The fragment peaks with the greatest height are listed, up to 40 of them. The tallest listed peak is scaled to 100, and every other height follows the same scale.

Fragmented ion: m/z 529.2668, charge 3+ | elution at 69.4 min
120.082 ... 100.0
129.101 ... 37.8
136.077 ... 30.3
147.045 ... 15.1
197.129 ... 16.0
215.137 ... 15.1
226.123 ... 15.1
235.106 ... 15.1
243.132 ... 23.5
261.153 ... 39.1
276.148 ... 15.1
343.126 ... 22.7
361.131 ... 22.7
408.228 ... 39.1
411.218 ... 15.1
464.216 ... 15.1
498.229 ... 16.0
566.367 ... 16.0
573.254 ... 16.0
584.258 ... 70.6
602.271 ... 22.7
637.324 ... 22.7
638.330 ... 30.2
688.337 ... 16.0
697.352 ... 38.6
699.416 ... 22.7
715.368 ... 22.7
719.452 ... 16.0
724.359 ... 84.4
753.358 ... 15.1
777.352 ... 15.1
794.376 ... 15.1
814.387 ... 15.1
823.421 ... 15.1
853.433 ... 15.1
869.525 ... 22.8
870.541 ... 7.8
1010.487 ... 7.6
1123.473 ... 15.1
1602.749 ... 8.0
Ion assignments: 261.15 y3 +GGK | 408.23 y4 +F | 637.32 y7 +SAA | 724.36 y8 +S | 602.27 b6 | 715.37 b7 +L | 129.10 y1-H2O | 584.26 b6-H2O | 697.35 b7-H2O | 235.11 int(FS) | 361.13 int(SASD) | 120.08 imm F
Best hit: QISASDLFSSAAFGGK (90%)
Mods: none
Molecular formula: C70H108N18O24
Calculated mass: 1584.7784 Da
Precursor mass error: +0.1 ppm
Intensity explained: 52%
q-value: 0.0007
Stretches of unproven order: Q1-D6, S10-A12, G14-K16

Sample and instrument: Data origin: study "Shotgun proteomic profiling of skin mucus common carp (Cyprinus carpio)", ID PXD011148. Organism(s): Cyprinus carpio. Experimental condition: material: skin mucus; treatment: non-exposed control; group: non-exposed control. The protease here was trypsin. Spectrometer: TripleTOF 5600.